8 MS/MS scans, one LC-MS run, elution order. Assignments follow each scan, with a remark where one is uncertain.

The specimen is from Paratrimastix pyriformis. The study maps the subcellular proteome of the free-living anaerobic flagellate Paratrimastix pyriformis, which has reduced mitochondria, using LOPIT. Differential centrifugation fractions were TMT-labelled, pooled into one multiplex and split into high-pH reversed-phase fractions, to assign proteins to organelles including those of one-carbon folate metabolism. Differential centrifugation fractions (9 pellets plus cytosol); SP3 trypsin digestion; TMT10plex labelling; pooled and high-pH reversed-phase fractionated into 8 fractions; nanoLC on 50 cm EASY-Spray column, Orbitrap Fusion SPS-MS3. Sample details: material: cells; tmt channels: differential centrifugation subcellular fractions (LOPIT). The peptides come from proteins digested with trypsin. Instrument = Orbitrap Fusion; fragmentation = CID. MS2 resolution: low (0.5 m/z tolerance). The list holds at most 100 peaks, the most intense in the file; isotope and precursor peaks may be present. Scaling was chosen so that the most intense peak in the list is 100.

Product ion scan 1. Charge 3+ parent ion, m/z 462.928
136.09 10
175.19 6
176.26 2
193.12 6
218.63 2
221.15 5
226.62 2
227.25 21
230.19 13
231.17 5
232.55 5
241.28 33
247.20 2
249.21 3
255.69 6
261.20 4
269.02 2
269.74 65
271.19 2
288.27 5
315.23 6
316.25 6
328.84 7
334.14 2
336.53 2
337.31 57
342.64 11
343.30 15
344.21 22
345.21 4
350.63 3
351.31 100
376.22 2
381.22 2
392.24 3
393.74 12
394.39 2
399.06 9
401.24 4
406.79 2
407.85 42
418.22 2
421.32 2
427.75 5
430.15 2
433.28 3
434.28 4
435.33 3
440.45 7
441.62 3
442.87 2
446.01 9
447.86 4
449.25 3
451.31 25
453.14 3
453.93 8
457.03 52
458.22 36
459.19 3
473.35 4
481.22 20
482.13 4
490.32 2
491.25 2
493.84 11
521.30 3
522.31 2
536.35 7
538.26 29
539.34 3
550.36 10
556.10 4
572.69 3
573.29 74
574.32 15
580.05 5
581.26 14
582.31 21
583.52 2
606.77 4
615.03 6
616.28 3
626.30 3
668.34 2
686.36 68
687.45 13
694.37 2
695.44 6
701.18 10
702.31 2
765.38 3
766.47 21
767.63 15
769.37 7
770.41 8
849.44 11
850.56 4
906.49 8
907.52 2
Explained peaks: imm. Y (136.09); b_2^2 (241.28); b_3^2 (269.74); b_1 (344.21); b_4^2 (351.31); y_3 (401.24); b_5^2 (407.85); prec-H2O^3 (457.03); y_4 (458.22); y_4 isotope (459.19); b_2 (481.22); b_2 isotope (482.13); b_7^2 (493.84); b_3 (538.26); b_3 isotope (539.34); b_8^2 (550.36); y_5 (573.29); y_5 isotope (574.32); b_9^2 (606.77); y_6 (686.36); y_6 isotope (687.45); b_4 (701.18); b_4 isotope (702.31); y_7 (849.44); y_7 isotope (850.56); y_8 (906.49); y_8 isotope (907.52)
Matches: {"(tmt)-NHGYLDGLLR": 0.99}
Modifications: a TMT 6/10/11-plex tag on the N-terminus
Share of listed intensity explained: 58%
Taxon: Paratrimastix pyriformis
Order taken from the database: none

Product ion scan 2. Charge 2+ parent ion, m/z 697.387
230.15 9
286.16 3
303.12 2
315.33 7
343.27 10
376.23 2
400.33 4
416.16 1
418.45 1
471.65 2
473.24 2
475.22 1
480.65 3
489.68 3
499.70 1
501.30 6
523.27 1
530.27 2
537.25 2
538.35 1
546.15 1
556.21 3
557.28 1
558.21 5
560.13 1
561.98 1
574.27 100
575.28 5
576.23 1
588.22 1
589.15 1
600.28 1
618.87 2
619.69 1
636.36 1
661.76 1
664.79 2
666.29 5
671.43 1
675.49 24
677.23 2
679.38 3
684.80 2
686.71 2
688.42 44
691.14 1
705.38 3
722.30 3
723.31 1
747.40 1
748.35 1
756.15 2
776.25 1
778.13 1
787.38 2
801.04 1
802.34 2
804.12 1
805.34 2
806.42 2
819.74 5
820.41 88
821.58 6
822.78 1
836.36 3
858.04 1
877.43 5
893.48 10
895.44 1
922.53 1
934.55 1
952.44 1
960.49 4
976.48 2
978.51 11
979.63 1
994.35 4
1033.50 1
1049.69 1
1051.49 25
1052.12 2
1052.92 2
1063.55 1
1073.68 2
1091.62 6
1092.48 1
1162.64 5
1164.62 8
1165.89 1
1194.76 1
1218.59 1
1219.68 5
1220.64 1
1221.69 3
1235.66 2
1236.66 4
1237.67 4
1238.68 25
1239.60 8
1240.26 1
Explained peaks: y_3-NH3 (286.16); a_1 (315.33); b_1 (343.27); b_2 (400.33); a_3 (473.24); b_3 (501.30); b_4 (558.21); y_6 (574.27); y_6 isotope (575.28); prec-H2O^2 (688.42); b_5 (705.38); b_6 (820.41); b_6 isotope (821.58); y_8 (836.36); b_7 (877.43); y_9 (893.48); b_8-H2O (960.49); b_8 (978.51); b_8 isotope (979.63); y_11 (1051.49); b_9-H2O (1073.68); b_9 (1091.62); b_9 isotope (1092.48); b_10 (1162.64); b_11 (1219.68); b_11 isotope (1220.64)
Matches: {"(tmt)-LGTGFN(deam)GTIAGR": 0.99}
Modifications: a TMT 6/10/11-plex tag on the N-terminus and deamidation on N6
Share of listed intensity explained: 65%
Taxon: Paratrimastix pyriformis
Order taken from the database: none

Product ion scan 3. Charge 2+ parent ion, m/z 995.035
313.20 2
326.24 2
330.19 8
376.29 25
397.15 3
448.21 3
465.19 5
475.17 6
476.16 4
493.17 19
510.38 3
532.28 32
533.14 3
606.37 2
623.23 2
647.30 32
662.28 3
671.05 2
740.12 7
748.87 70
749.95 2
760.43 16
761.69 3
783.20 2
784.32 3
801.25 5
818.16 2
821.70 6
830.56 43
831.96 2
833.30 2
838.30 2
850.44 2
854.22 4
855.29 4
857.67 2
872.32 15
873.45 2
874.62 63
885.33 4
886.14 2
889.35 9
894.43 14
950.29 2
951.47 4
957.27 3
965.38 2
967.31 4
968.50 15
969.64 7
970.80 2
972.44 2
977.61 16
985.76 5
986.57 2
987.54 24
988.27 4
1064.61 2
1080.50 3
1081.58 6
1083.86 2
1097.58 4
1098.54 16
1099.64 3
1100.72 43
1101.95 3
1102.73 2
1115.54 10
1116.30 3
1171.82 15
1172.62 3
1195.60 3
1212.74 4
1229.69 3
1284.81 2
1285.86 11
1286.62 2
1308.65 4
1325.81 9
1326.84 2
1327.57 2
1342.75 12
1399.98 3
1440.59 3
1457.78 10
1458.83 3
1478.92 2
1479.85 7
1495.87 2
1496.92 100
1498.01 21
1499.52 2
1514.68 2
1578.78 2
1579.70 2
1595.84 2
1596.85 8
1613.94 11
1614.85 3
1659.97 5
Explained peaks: b_3-NH3 (313.20); b_3 (330.19); y_1 (376.29); a_4 (465.19); b_4 (493.17); y_3 (532.28); y_3 isotope (533.14); y_4 (647.30); y_12^2 (748.87); y_5 (760.43); b_7-NH3 (801.25); y_13^2 (830.56); b_8-NH3 (872.32); b_8-NH3 isotope (873.45); y_6 (874.62); b_8 (889.35); y_14^2 (894.43); y_7 (987.54); b_10-H2O (1097.58); b_10-NH3 (1098.54); b_10-NH3 isotope (1099.64); y_8 (1100.72); b_10 (1115.54); y_9 (1171.82); y_9 isotope (1172.62); b_11 (1229.69); y_10 (1285.86); b_12-NH3 (1325.81); b_12-NH3 isotope (1326.84); b_12 (1342.75); y_11 (1399.98); b_13-NH3 (1440.59); b_13 (1457.78); b_13 isotope (1458.83); y_12-H2O (1478.92); y_12-NH3 (1479.85); y_12 (1496.92); y_12 isotope (1498.01); b_15-H2O (1595.84); b_15-NH3 (1596.85); b_15 (1613.94); b_15 isotope (1614.85); y_13 (1659.97)
Matches: {"SNQYPNNALLNIDGVK(tmt)": 0.99}
Modifications: a TMT 6/10/11-plex tag on K16
Share of listed intensity explained: 78%
Taxon: Paratrimastix pyriformis
Order taken from the database: S1-N2, G14-V15

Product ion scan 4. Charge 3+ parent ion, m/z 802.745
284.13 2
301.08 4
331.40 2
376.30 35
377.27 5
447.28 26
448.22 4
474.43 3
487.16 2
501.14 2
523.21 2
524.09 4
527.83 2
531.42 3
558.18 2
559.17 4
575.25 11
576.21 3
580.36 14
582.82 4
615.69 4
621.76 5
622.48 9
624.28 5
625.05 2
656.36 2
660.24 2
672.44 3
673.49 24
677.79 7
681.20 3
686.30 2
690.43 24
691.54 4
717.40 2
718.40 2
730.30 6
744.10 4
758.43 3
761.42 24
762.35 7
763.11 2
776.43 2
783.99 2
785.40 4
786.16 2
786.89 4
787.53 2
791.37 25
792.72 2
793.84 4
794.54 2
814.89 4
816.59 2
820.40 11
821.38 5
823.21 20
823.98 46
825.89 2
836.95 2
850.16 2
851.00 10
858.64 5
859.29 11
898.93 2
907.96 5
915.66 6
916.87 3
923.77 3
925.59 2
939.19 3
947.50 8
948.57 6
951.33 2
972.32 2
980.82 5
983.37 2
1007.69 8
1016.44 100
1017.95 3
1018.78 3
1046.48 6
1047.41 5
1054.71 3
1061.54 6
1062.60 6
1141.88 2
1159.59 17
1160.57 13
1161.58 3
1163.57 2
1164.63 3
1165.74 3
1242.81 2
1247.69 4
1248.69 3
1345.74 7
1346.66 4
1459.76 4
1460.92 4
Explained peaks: y_1 (376.30); y_1 isotope (377.27); y_2 (447.28); y_2 isotope (448.22); y_3 (575.25); y_3 isotope (576.21); b_8^2 (580.36); y_8^2 (624.28); b_9^2 (673.49); y_4 (690.43); y_4 isotope (691.54); b_10^2 (730.30); y_5 (761.42); y_5 isotope (762.35); b_5 (820.40); b_5 isotope (821.38); b_11^2 (823.21); b_12^2 (859.29); y_6 (947.50); y_6 isotope (948.57); b_15^2 (1016.44); b_7 (1046.48); b_7 isotope (1047.41); y_7 (1061.54); b_8 (1159.59); b_8 isotope (1160.57); y_8 (1247.69); y_8 isotope (1248.69); b_9 (1345.74); b_9 isotope (1346.66); b_10 (1459.76); b_10 isotope (1460.92)
Matches: {"(tmt)-TIDTC(cam)PQ(deam)IWNWADQAK(tmt)": 0.95}
Modifications: a TMT 6/10/11-plex tag on the N-terminus, carbamidomethylation on C5, deamidation on Q7 and a TMT 6/10/11-plex tag on K16
Share of listed intensity explained: 60%
Taxon: Paratrimastix pyriformis
Order taken from the database: T1-C5, P6-Q7

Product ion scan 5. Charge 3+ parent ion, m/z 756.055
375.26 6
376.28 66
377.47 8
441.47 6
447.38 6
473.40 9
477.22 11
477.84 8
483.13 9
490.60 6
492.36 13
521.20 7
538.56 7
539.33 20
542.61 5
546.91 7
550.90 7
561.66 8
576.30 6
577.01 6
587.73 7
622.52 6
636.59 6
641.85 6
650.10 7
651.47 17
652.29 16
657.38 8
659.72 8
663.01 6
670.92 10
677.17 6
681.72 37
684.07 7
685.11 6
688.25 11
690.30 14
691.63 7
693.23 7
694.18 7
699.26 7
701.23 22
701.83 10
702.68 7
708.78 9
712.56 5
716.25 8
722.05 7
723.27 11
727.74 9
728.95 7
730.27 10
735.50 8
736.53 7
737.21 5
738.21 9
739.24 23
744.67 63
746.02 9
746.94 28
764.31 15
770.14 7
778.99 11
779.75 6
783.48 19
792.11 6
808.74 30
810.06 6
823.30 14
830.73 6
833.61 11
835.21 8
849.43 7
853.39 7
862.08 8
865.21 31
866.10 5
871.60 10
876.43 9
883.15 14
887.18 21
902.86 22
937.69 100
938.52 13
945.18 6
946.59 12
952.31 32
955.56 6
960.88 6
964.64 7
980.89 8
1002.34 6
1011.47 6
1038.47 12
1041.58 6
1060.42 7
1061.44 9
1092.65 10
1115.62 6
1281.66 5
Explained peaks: y_5 (576.30); b_11^2 (701.83); b_12^2 (744.67); y_8 (865.21); y_8 isotope (866.10); b_15^2 (902.86); b_16^2 (952.31); b_17^2 (980.89); b_8 (1092.65)
Matches: {"(tmt)-GILDYTAEPIVSSDIVGC(cam)Q": 0.75}

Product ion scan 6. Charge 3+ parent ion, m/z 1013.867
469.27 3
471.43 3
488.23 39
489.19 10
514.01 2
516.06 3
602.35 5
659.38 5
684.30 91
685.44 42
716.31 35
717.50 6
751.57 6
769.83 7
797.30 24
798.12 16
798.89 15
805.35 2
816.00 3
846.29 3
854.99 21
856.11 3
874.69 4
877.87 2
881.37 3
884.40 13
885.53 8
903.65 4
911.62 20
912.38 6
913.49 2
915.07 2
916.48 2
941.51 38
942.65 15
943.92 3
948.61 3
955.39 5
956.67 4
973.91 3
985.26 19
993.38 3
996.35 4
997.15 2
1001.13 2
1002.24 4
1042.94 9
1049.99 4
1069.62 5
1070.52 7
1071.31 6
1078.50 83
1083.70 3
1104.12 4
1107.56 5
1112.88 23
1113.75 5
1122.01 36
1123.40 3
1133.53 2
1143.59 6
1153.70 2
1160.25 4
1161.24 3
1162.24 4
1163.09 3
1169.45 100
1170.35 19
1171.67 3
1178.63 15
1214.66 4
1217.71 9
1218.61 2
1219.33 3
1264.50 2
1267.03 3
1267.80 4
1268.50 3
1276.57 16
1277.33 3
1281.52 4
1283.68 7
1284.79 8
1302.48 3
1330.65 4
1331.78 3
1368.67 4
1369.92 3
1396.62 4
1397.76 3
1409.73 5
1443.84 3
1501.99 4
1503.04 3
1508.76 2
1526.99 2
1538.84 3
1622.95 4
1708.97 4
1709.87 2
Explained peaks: y_4 (488.23); y_4 isotope (489.19); b_4 (602.35); y_6 (684.30); y_6 isotope (685.44); b_5 (716.31); b_5 isotope (717.50); y_7 (797.30); y_7 isotope (798.12); b_15^2 (854.99); y_8 (884.40); y_8 isotope (885.53); b_16^2 (911.62); y_16^2 (915.07); b_8 (941.51); b_8 isotope (942.65); y_9 (955.39); b_17^2 (985.26); y_18^2 (1001.13); b_18^2 (1042.94); y_10 (1070.52); b_19^2 (1078.50); b_20^2 (1122.01); b_22-H2O^2 or y_11 (1217.71); b_23^2 (1276.57); b_12 (1281.52); y_12 (1330.65); y_12 isotope (1331.78); b_13 (1409.73); y_13 (1443.84); b_15 (1708.97); b_15 isotope (1709.87)
Matches: {"(tmt)-ATLSNPGAPDGAQWLLFDASLPVPTDR with an M+1 precursor": 0.95}
Modifications: a TMT 6/10/11-plex tag on the N-terminus
Share of listed intensity explained: 60%
Taxon: Paratrimastix pyriformis
Order taken from the database: A1-S4, P6-A8, D10-G11, P22-V23, P24-R27

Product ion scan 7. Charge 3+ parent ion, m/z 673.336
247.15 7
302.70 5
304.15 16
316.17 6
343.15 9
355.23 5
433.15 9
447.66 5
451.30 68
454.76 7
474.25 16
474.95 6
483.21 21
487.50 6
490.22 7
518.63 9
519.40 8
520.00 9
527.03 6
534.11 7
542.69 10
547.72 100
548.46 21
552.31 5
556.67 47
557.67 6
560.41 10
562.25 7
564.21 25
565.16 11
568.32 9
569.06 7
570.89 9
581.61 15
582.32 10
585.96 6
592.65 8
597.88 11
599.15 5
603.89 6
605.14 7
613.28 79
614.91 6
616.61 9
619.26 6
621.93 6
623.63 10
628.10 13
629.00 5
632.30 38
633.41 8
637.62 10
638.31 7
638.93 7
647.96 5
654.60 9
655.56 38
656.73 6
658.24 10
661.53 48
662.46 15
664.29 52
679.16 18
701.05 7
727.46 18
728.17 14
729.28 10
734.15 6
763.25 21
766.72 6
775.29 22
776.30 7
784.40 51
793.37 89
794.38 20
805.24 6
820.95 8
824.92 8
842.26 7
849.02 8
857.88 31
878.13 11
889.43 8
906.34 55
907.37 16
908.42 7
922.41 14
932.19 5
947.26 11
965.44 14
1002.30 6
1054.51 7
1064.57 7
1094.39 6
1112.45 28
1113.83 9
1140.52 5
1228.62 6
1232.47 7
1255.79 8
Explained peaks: y_2 (304.15); y_3-H2O (433.15); y_3 (451.30); b_7-H2O^2 (474.25); b_7^2 (483.21); b_8-H2O^2 (547.72); b_8^2 (556.67); y_4 (564.21); y_4 isotope (565.16); y_9^2 (570.89); b_9^2 (613.28); y_10^2 (628.10); b_4 (632.30); b_4 isotope (633.41); b_10-H2O^2 (661.53); y_5 (679.16); b_11^2 (728.17); b_5 (763.25); y_6-H2O or b_12-H2O^2 (775.29); b_12^2 (784.40); y_6 (793.37); y_6 isotope (794.38); b_13^2 (857.88); y_7 (906.34); y_7 isotope (907.37); b_14^2 (922.41); b_7 (965.44); b_8 (1112.45); y_9 (1140.52)
Matches: {"(tmt)-AM(ox)AIMN(deam)SFINDIFER": 0.95}
Modifications: a TMT 6/10/11-plex tag on the N-terminus, oxidation on M2 and deamidation on N6
Share of listed intensity explained: 59%
Taxon: Paratrimastix pyriformis
Order taken from the database: A1-I4

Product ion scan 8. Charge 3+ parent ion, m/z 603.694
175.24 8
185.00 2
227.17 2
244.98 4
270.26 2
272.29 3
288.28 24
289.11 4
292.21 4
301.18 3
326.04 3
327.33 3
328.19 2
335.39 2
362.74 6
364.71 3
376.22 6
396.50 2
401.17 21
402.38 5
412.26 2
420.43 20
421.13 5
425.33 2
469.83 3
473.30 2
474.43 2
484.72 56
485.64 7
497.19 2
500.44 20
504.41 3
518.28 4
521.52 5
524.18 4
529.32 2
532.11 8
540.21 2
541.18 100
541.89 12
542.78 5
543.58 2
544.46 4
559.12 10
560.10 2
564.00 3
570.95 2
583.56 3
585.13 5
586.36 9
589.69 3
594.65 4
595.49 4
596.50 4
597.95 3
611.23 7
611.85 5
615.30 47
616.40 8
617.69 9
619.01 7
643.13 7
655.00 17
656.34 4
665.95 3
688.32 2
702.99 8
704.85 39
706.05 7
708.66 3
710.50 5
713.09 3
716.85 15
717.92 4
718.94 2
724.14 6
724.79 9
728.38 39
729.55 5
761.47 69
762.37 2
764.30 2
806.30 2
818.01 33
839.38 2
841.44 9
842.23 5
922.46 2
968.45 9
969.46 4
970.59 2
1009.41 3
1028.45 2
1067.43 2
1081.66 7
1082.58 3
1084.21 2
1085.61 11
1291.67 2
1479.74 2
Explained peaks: y_1 (175.24); y_2 (288.28); b_1 (301.18); y_3 (401.17); b_6^2 (420.43); b_7^2 (484.72); b_3 (497.19); y_4 (500.44); b_8^2 (541.18); b_4 (611.23); y_5 (615.30); y_5 isotope (616.40); b_11^2 (704.85); y_6-H2O (710.50); y_6 (728.38); y_6 isotope (729.55); b_12^2 (761.47); b_13^2 (818.01); b_6 (839.38); y_7 (841.44); b_7 (968.45); b_7 isotope (969.46); b_8 (1081.66); b_8 isotope (1082.58); y_9 (1085.61)
Matches: {"(tmt)-APVNIDQ(deam)LIDVILR": 0.99}
Modifications: a TMT 6/10/11-plex tag on the N-terminus and deamidation on Q7
Share of listed intensity explained: 63%
Taxon: Paratrimastix pyriformis
Order taken from the database: P2-V3